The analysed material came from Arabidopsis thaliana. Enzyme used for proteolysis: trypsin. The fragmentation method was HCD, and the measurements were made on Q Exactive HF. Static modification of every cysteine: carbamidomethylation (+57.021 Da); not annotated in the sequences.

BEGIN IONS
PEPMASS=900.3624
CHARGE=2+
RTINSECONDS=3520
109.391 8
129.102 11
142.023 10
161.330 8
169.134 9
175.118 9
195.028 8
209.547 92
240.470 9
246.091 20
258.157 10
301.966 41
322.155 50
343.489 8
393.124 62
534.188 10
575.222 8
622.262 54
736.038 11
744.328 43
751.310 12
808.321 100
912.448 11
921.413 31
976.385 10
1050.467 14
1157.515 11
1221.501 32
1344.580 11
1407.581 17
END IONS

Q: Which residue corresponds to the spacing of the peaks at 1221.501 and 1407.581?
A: The observed gap, 186.080, agrees with the residue mass of tryptophan (W), 186.079.

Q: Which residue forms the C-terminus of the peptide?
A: R = arginine.

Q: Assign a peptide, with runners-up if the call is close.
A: MNM(ox)WGNEIGEGGADM(ox)R
How sure: 0.98

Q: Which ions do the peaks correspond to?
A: 175.118 -> y(1), 322.155 -> y(2), 622.262 -> y(6), 751.310 -> y(7), 808.321 -> y(8), 921.413 -> y(9), 1050.467 -> y(10), 1221.501 -> y(12), 1407.581 -> y(13), 246.091 -> b(2), 393.124 -> b(3), 258.157 -> y(2)-CH4SO, 744.328 -> y(8)-CH4SO, 1157.515 -> y(12)-CH4SO

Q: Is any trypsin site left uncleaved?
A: Missed sites: 0.

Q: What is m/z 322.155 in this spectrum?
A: For m/z 322.155, the assignment is y(2): the last 2 residues (MR), charge 1+.